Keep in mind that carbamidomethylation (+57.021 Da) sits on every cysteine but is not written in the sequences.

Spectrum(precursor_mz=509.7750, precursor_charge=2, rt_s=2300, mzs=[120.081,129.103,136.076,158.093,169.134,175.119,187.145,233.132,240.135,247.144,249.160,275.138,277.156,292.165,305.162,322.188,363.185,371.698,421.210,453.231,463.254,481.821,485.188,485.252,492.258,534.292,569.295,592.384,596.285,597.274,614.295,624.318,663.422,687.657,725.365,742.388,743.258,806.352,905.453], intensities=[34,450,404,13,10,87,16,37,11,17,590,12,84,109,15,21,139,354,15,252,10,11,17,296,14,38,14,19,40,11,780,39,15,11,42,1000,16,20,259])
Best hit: LYKEYFR - 0.99
Modifications: none; Mass error: +6.9 ppm
Fragment matches: 175.119 -> y1; 322.188 -> y2; 485.252 -> y3; 614.295 -> y4; 742.388 -> y5; 371.698 -> y5++; 905.453 -> y6; 453.231 -> y6++; 277.156 -> b2; 534.292 -> b4; 158.093 -> y1-NH3; 305.162 -> y2-NH3; 596.285 -> y4-H2O; 725.365 -> y5-NH3; 363.185 -> y5-NH3++; 249.160 -> a2; 292.165 -> internal-YK; 421.210 -> internal-YKE; 120.081 -> imm F; 136.076 -> imm Y

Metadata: The sample was sourced from Homo sapiens. The sample was digested using trypsin. Fragmented by HCD.